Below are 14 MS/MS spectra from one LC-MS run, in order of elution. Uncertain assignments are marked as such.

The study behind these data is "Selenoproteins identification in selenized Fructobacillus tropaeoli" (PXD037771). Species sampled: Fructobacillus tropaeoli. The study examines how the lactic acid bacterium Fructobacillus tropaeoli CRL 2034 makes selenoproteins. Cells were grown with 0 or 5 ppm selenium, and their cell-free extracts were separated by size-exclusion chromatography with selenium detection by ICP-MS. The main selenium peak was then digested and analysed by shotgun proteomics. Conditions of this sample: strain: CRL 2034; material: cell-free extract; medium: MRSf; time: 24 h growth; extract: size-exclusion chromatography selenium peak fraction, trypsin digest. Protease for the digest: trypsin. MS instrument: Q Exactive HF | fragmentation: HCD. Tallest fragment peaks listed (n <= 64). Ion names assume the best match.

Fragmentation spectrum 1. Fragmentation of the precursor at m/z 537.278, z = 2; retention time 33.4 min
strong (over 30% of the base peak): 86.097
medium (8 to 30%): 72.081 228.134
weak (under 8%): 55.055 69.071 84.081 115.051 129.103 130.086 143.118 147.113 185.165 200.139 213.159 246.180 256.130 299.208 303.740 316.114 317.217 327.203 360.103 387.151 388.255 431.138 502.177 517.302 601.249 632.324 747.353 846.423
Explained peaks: 72.081 [imm V] | 84.081 [imm K-NH3] | 86.097 [imm L/I] | 115.051 [b2] | 129.103 [y1-H2O] | 130.086 [y1-NH3] | 147.113 [y1] | 185.165 [internal-IV-CO] | 200.139 [a3] | 213.159 [internal-IV] | 228.134 [b3] | 246.180 [y2] | 299.208 [y3-H2O] | 316.114 [internal-DEA] | 317.217 [y3] | 327.203 [b4] | 360.103 [internal-DDE] | 387.151 [internal-DEAA] | 388.255 [y4] | 431.138 [internal-DDEA] | 517.302 [y5] | 632.324 [y6] | 747.353 [y7] | 846.423 [y8]
Interpretation: GGIVDDEAAVK (confidence 99%)

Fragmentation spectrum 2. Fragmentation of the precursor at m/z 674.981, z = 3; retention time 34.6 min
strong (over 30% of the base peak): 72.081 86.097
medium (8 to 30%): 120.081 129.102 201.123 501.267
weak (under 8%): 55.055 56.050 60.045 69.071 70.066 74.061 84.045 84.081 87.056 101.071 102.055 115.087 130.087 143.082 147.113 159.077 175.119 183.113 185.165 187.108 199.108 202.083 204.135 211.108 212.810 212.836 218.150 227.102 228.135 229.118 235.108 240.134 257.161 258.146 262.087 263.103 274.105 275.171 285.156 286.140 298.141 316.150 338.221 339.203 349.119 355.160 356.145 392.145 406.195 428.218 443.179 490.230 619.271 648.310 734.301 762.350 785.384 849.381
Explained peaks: 60.045 [imm S] | 70.066 [imm P] | 72.081 [imm V] | 74.061 [y1²⁺] | 84.045 [imm E-H2O] | 84.081 [imm K-NH3] | 86.097 [imm L/I] | 87.056 [imm N] | 101.071 [imm Q] | 102.055 [imm E] | 120.081 [imm F] | 129.102 [y1-H2O] | 130.087 [y1-NH3] | 147.113 [y1] | 183.113 [internal-IS-H2O] | 187.108 [internal-SV] | 199.108 [internal-PE-CO] | 201.123 [internal-IS] | 202.083 [internal-SN] | 227.102 [internal-PE] | 235.108 [a2] | 257.161 [y2-H2O] | 258.146 [y2-NH3] | 262.087 [internal-NM[+15.9949]] | 263.103 [b2] | 275.171 [y2] | 298.141 [internal-ESV-H2O] | 316.150 [internal-ESV] | 349.119 [internal-SNM[+15.9949]] | 355.160 [internal-PEQ] | 356.145 [internal-PEE] | 392.145 [b3] | 443.179 [internal-PEES] | 501.267 [y4] | 648.310 [y5] | 762.350 [y6] | 785.384 [y7-CH4SO] | 849.381 [y7]
Interpretation: FDEKPEESVISNM[+15.9949]PEQK (confidence 99%)

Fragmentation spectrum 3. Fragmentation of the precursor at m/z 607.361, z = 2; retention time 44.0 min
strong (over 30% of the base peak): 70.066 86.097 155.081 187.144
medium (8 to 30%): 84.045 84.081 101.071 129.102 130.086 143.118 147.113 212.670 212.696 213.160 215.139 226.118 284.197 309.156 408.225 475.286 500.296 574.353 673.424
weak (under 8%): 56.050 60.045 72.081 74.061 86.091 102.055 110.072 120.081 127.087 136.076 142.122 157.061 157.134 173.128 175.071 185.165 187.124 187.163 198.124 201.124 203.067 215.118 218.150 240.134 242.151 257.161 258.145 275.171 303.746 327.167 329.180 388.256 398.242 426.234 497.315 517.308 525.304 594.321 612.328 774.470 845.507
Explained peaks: 60.045 [imm S] | 70.066 [imm P] | 72.081 [imm V] | 74.061 [a1] | 84.045 [imm Q-NH3] | 84.081 [imm K-NH3] | 86.097 [imm L/I] | 101.071 [imm Q] | 127.087 [internal-PG-CO] | 129.102 [y1-H2O] | 130.086 [y1-NH3] | 147.113 [y1] | 155.081 [internal-PG] | 173.128 [internal-TV-CO] | 187.144 [a2] | 201.124 [internal-TV] | 215.139 [b2] | 226.118 [internal-PGA] | 242.151 [internal-LQ] | 257.161 [y2-H2O] | 258.145 [y2-NH3] | 275.171 [y2] | 284.197 [a3] | 327.167 [internal-PGAT] | 329.180 [internal-SLQ] | 388.256 [y3] | 426.234 [internal-PGATV] | 475.286 [y4] | 500.296 [y10²⁺] | 525.304 [internal-PGATVV] | 574.353 [y5] | 673.424 [y6] | 774.470 [y7] | 845.507 [y8]
Interpretation: TIPGATVVSLQK (confidence 99%)

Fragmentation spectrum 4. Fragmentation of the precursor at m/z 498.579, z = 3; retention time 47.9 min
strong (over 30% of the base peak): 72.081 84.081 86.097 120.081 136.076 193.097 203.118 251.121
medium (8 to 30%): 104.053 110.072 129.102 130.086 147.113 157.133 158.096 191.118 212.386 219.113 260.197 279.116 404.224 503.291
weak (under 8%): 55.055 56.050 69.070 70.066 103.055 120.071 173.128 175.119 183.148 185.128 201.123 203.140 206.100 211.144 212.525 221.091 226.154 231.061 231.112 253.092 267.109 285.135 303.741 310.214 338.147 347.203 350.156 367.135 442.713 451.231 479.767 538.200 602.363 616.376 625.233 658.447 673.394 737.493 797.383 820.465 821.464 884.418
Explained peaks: 84.081 [imm K-NH3] | 86.097 [imm L/I] | 104.053 [imm M] | 110.072 [imm H] | 120.081 [imm F] | 129.102 [y1-H2O] | 130.086 [y1-NH3] | 147.113 [y1] | 157.133 [internal-AI-CO] | 173.128 [internal-IS-CO] | 185.128 [internal-AI] | 191.118 [internal-FA-CO] | 201.123 [internal-IS] | 219.113 [internal-FA] | 251.121 [a2] | 253.092 [internal-HD] | 260.197 [y2] | 279.116 [b2] | 367.135 [internal-NHD] | 442.713 [y8²⁺] | 797.383 [y7] | 884.418 [y8]
Interpretation: FMFAISGNNHDLK (confidence 90%)
Likely also present: GYLAEHFAVVGTAR [z=3] - 175.119 [y1] | 221.091 [b2] | 347.203 [y3] | 404.224 [y4] | 503.291 [y5] | 602.363 [y6] | 673.394 [y7] | 820.465 [y8]

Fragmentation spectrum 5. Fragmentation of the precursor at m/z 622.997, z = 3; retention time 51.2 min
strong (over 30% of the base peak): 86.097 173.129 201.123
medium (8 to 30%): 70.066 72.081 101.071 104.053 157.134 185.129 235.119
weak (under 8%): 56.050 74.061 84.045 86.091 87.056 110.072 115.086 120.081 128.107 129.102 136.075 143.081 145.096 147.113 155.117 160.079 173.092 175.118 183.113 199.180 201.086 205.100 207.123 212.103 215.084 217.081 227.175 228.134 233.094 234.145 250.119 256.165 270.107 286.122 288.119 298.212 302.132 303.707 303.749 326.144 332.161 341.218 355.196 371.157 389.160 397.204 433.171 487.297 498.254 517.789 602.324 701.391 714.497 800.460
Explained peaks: 70.066 [imm P] | 72.081 [imm V] | 74.061 [a1] | 84.045 [imm E-H2O] | 86.097 [imm L/I] | 101.071 [imm Q] | 104.053 [imm M] | 110.072 [imm H] | 145.096 [internal-TA-CO] | 157.134 [internal-AI-CO] | 173.092 [internal-TA] | 173.129 [a2] | 175.118 [y1] | 183.113 [b2-H2O] | 185.129 [internal-AI] | 201.086 [internal-AE] | 201.123 [b2] | 205.100 [internal-MT-CO] | 207.123 [internal-PH-CO] | 215.084 [internal-MT-H2O] | 217.081 [internal-ES] | 233.094 [internal-MT] | 235.119 [internal-PH] | 270.107 [internal-AES-H2O] | 288.119 [internal-AES] | 302.132 [internal-TAE] | 332.161 [b3] | 433.171 [internal-MTAE] | 487.297 [y4] | 517.789 [y9²⁺] | 602.324 [y5] | 701.391 [y6] | 800.460 [y7]
Interpretation: TVMTAESLPHVVDQAIR (confidence 99%)

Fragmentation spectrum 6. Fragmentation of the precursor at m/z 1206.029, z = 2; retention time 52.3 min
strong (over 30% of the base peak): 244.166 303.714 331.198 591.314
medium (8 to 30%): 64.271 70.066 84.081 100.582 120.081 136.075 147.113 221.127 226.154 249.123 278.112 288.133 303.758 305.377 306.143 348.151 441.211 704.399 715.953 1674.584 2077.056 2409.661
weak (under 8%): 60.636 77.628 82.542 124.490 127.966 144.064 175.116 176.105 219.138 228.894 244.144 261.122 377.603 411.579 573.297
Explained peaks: 70.066 [imm P] | 84.081 [imm K-NH3] | 120.081 [imm F] | 136.075 [imm Y] | 147.113 [y1] | 221.127 [a2] | 226.154 [y2-H2O] | 244.166 [y2] | 249.123 [b2] | 261.122 [internal-PY] | 278.112 [internal-GYG] | 288.133 [b3-H2O] | 306.143 [b3] | 331.198 [y3] | 591.314 [y5] | 704.399 [y6]
Interpretation: FTGYGMDQDANQESYLPYSPK (confidence 90%)

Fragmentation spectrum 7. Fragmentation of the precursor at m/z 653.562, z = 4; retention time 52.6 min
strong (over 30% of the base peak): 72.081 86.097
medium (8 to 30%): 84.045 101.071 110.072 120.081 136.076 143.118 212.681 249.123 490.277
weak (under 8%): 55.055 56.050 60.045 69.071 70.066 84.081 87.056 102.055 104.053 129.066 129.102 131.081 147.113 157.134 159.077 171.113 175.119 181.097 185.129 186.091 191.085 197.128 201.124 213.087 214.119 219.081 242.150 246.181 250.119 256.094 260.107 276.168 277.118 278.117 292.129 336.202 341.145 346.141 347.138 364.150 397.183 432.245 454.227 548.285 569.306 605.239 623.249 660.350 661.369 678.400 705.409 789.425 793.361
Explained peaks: 60.045 [imm S] | 70.066 [imm P] | 72.081 [imm V] | 84.045 [imm E-H2O] | 84.081 [imm K-NH3] | 86.097 [imm L/I] | 101.071 [imm Q] | 102.055 [imm E] | 104.053 [imm M] | 110.072 [imm H] | 120.081 [imm F] | 129.102 [y1-H2O] | 131.081 [internal-AS-CO] | 143.118 [internal-IG-CO] | 147.113 [y1] | 157.134 [internal-LA-CO] | 159.077 [internal-AS] | 171.113 [internal-IG] | 185.129 [internal-LA] | 191.085 [internal-SM-CO] | 213.087 [internal-PD] | 219.081 [internal-SM] | 242.150 [internal-QI] | 246.181 [y2] | 249.123 [a2] | 260.107 [internal-MQ] | 277.118 [b2] | 341.145 [internal-PDQ] | 346.141 [b3-H2O] | 347.138 [internal-SMQ] | 364.150 [b3] | 432.245 [y4] | 454.227 [internal-PDQI] | 569.306 [y5] | 605.239 [b5-H2O] | 623.249 [b5] | 793.361 [b7]
Interpretation: FESMQIGLASPDQIHDWSHGEVK (confidence 90%)
Likely also present: VVHPDLQVNYQGTDIDLSKPFAR [z=4] - 175.119 [y1] | 336.202 [b3] | 490.277 [y4] | 548.285 [b5] | 661.369 [b6] | 789.425 [b7]

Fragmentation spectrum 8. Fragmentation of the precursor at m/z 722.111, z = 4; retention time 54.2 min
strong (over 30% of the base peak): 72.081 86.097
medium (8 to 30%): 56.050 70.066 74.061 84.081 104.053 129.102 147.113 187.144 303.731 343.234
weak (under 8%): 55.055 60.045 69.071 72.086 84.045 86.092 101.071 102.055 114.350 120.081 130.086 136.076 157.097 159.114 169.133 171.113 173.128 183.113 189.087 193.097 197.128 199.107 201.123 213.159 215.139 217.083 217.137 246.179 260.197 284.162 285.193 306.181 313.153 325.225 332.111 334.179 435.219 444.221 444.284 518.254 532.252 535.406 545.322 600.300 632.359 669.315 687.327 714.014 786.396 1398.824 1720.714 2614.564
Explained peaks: 60.045 [imm S] | 70.066 [imm P] | 72.081 [imm V] | 74.061 [y1²⁺] | 84.045 [imm E-H2O] | 84.081 [imm K-NH3] | 86.097 [imm L/I] | 102.055 [imm E] | 104.053 [imm M] | 120.081 [imm F] | 129.102 [y1-H2O] | 130.086 [y1-NH3] | 136.076 [imm Y] | 147.113 [y1] | 157.097 [internal-GV] | 169.133 [internal-PV-CO] | 173.128 [internal-VT-CO] | 183.113 [internal-VT-H2O] | 187.144 [internal-TI-CO] | 189.087 [internal-ST] | 197.128 [internal-PV] | 199.107 [b4-NH3²⁺] | 201.123 [internal-VT] | 215.139 [internal-TI] | 217.083 [internal-SE] | 246.179 [y2] | 285.193 [b3] | 325.225 [y3-H2O] | 343.234 [y3] | 435.219 [b9-H2O²⁺] | 444.221 [b9²⁺] | 444.284 [y4] | 532.252 [internal-DYRP] | 545.322 [y5] | 600.300 [b6] | 632.359 [y6] | 669.315 [b7-H2O] | 687.327 [b7] | 786.396 [b8]
Interpretation: KGVEADSVTISEDYRPDFMLSTTPVK (confidence 90%)

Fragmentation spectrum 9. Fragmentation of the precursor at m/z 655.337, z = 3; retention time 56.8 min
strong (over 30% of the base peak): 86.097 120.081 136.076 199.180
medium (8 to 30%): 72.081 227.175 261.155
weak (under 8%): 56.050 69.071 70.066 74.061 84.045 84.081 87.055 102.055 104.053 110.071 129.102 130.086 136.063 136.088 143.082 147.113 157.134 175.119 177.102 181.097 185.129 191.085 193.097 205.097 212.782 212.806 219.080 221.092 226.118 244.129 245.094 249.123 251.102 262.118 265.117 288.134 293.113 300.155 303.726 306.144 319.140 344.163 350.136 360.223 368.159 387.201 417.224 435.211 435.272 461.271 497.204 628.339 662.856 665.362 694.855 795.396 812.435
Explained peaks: 70.066 [imm P] | 72.081 [imm V] | 74.061 [imm T] | 86.097 [imm L/I] | 104.053 [imm M] | 110.071 [imm H] | 120.081 [imm F] | 136.076 [imm Y] | 157.134 [internal-IA-CO] | 175.119 [y1] | 185.129 [internal-IA] | 199.180 [a2] | 227.175 [b2] | 245.094 [internal-PM[+15.9949]] | 300.155 [internal-IAD] | 344.163 [internal-PM[+15.9949]V] | 350.136 [internal-ADY] | 435.272 [y3] | 662.856 [y12-CH4SO²⁺] | 694.855 [y12²⁺] | 795.396 [y7]
Interpretation: IIADYPM[+15.9949]VHISTGDIFR (confidence 80%); alternatively something unlisted (confidence 20%)

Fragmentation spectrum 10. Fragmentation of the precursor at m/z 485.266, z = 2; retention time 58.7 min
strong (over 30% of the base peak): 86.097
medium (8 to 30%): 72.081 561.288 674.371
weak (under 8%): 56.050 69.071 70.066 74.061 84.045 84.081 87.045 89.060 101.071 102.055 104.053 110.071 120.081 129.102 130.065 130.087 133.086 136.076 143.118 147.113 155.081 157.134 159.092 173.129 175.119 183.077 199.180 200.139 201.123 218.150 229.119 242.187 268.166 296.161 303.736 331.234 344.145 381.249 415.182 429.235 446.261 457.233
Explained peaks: 84.045 [a1] | 84.081 [imm K-NH3] | 86.097 [imm L/I] | 101.071 [imm Q] | 129.102 [y1-H2O] | 130.087 [y1-NH3] | 147.113 [y1] | 155.081 [a2] | 183.077 [b2] | 200.139 [y2-H2O] | 201.123 [y2-NH3] | 218.150 [y2] | 229.119 [internal-ID] | 268.166 [a3] | 296.161 [b3] | 331.234 [y3] | 344.145 [internal-IDD] | 415.182 [internal-DDLA] | 429.235 [y4-NH3] | 446.261 [y4] | 457.233 [internal-IIDD] | 561.288 [y5] | 674.371 [y6]
Interpretation: [-17.0265]-QAIIDDLAK (confidence 99%)

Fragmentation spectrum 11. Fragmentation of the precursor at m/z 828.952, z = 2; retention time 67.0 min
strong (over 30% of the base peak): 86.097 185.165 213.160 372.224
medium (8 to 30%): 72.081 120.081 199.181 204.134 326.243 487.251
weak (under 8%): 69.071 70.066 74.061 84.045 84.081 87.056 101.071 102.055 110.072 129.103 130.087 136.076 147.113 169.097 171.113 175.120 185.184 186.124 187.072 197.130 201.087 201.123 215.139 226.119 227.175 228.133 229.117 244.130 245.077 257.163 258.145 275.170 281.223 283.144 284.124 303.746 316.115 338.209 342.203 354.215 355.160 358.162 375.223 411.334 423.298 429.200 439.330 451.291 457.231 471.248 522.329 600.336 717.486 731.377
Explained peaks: 70.066 [imm P] | 72.081 [imm V] | 74.061 [imm T] | 84.045 [imm E-H2O] | 84.081 [imm K-NH3] | 86.097 [imm L/I] | 102.055 [imm E] | 129.103 [y1-H2O] | 130.087 [y1-NH3] | 147.113 [y1] | 169.097 [internal-PA] | 185.165 [a2] | 186.124 [y2-H2O] | 199.181 [internal-II-CO] | 201.087 [internal-EA] | 201.123 [internal-LD-CO] | 204.134 [y2] | 213.160 [b2] | 226.119 [internal-PAG] | 227.175 [internal-II] | 229.117 [internal-LD] | 244.130 [internal-ATA] | 245.077 [internal-DE] | 257.163 [y3-H2O] | 258.145 [y3-NH3] | 275.170 [y3] | 284.124 [internal-DPA] | 316.115 [internal-DEA] | 326.243 [b3] | 342.203 [internal-ILD] | 354.215 [y4-H2O] | 358.162 [internal-LDE] | 372.224 [y4] | 411.334 [a4] | 429.200 [internal-LDEA] | 439.330 [b4] | 471.248 [internal-ILDE] | 487.251 [y5] | 600.336 [y6] | 731.377 [y7]
Interpretation: VIILDEATAMLDPAGK (confidence 99%)

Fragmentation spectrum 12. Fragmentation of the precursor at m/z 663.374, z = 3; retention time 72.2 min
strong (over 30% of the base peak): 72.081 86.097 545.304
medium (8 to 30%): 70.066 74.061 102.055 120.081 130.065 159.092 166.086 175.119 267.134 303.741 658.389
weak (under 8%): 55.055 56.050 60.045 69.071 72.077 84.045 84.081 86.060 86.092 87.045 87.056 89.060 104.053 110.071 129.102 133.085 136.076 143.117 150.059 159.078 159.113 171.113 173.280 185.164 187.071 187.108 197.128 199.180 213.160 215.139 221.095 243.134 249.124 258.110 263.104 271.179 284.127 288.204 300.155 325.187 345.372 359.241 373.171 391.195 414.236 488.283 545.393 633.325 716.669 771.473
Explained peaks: 60.045 [imm S] | 72.081 [imm V] | 84.045 [imm E-H2O] | 84.081 [imm K-NH3] | 86.097 [imm L/I] | 102.055 [imm E] | 120.081 [imm F] | 143.117 [internal-IG-CO] | 159.078 [internal-GE-CO] | 159.113 [internal-VS-CO] | 171.113 [internal-IG] | 175.119 [y1] | 185.164 [internal-IV-CO] | 187.071 [internal-GE] | 187.108 [internal-VS] | 213.160 [internal-IV] | 215.139 [internal-LE-CO] | 243.134 [internal-LE] | 258.110 [internal-GEA] | 263.104 [b2] | 271.179 [y2-NH3] | 288.204 [y2] | 300.155 [internal-GEL] | 359.241 [y3] | 373.171 [internal-SVGE] | 391.195 [b3] | 414.236 [b7-H2O²⁺] | 488.283 [y4] | 545.304 [y5] | 633.325 [b5] | 658.389 [y6] | 771.473 [y7]
Interpretation: FDKLEIVSVGELIGEAIR (confidence 99%)

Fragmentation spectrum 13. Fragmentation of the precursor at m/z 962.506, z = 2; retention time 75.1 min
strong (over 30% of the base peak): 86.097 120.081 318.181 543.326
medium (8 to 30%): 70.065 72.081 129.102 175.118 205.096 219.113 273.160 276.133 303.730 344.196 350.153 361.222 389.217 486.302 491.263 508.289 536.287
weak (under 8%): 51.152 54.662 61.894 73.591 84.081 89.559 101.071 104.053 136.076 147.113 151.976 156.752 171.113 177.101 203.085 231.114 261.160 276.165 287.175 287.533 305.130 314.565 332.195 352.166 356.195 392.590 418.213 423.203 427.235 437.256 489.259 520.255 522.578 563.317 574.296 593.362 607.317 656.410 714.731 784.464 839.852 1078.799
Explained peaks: 70.065 [imm P] | 86.097 [imm L/I] | 101.071 [imm Q] | 104.053 [imm M] | 120.081 [imm F] | 171.113 [internal-GL] | 175.118 [y1] | 177.101 [a2] | 203.085 [internal-AM] | 205.096 [b2] | 219.113 [internal-FA] | 261.160 [internal-LF] | 276.165 [y2] | 318.181 [b3] | 332.195 [internal-LFA] | 350.153 [internal-FAM] | 389.217 [internal-GLFA] | 486.302 [y4] | 508.289 [a5] | 536.287 [b5] | 543.326 [y5] | 656.410 [y6] | 784.464 [y7]
Interpretation: FGLFAMASSLDQIGPLTR (confidence 98%)

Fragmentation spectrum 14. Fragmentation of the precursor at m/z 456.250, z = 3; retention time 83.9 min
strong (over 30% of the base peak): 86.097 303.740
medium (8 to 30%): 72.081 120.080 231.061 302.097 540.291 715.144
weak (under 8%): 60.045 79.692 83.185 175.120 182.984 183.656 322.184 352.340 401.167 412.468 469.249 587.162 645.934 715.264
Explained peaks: 60.045 [imm S] | 72.081 [imm V] | 86.097 [imm L/I] | 120.080 [imm F] | 175.120 [y1] | 231.061 [b2] | 302.097 [b3] | 322.184 [y2] | 401.167 [b4] | 469.249 [y3] | 540.291 [y4]
Interpretation: DDAVLSLIAFFR (confidence 99%)